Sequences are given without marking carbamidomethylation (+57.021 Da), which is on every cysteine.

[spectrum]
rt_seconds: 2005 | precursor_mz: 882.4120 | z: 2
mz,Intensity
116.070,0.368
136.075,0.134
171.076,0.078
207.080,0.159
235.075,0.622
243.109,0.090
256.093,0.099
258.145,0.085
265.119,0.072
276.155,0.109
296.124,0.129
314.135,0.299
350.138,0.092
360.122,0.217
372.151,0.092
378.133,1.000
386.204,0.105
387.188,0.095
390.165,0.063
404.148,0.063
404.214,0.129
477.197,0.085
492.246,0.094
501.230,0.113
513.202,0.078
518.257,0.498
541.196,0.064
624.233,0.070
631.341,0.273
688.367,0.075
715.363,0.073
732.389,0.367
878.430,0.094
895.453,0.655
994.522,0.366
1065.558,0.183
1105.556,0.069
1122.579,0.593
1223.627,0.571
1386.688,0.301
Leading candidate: M[Oxidation]SE[Methyl]YTGAVYTLNQEK (high, 90%)
Calculated mass: 1762.8084 Da; Precursor mass error: +0.6 ppm; Matched intensity: 91%; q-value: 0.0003; Observed mass: 1762.809 Da; Stretches of unproven order: M1-S2, E14-K15
Fragment ions: 136.075 is Y immonium; 171.076 is b2-CH4SO; 207.080 is a2; 235.075 is b2; 243.109 is int NQ; 258.145 is y2-H2O; 265.119 is int YT; 276.155 is y2; 314.135 is b3-CH4SO; 350.138 is a3; 360.122 is b3-H2O; 372.151 is int NQE; 378.133 is b3; 386.204 is y3-H2O; 387.188 is y3-NH3; 404.214 is y3; 477.197 is b4-CH4SO; 492.246 is int YTLN; 501.230 is y4-NH3; 513.202 is a4; 518.257 is y4; 541.196 is b4; 624.233 is b5-H2O; 631.341 is y5; 715.363 is y6-NH3; 732.389 is y6; 878.430 is y7-NH3; 895.453 is y7; 994.522 is y8; 1065.558 is y9; 1105.556 is y10-NH3; 1122.579 is y10; 1223.627 is y11; 1386.688 is y12

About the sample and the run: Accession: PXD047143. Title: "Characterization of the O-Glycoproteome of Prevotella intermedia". The sample is from Prevotella intermedia ATCC 25611 = DSM 20706. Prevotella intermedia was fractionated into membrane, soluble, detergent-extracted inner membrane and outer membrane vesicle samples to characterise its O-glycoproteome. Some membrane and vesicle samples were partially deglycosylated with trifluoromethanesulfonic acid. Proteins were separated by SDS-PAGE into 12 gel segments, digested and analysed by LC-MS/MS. Proteins were proteolysed with trypsin. MS/MS acquired on Orbitrap Fusion Lumos.